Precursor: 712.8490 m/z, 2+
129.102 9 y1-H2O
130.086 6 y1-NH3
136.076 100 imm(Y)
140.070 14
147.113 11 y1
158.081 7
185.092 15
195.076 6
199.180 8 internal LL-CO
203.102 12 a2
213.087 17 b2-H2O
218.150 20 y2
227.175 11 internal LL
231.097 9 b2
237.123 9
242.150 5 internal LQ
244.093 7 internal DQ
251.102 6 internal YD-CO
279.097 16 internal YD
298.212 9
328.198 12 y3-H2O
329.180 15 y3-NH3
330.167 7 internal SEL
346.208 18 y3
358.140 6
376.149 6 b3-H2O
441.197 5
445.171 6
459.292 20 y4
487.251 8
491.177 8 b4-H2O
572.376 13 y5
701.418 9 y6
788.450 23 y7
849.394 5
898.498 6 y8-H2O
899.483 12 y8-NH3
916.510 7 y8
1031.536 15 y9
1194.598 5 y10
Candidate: ETYDQSELLQAK (confident, 99%)
Modifications: none
Chemical formula: C61H97N15O24
Backbone bonds with an ion: 10 of 11
Observed mass: 1423.683 Da
Residues whose order the peaks leave open: E1-T2

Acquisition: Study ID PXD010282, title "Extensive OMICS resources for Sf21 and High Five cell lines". Species listed for the study: Spodoptera frugiperda and Trichoplusia ni. The sample: strain: Sf21; material: cells; extract: tryptic peptides, high pH reversed-phase prefractionated; method: MaxQuant Andromeda peak list, HCD FTMS. Enzyme used for proteolysis: trypsin. Processing: isotope clusters collapsed and converted to charge 1; other peaks left as measured.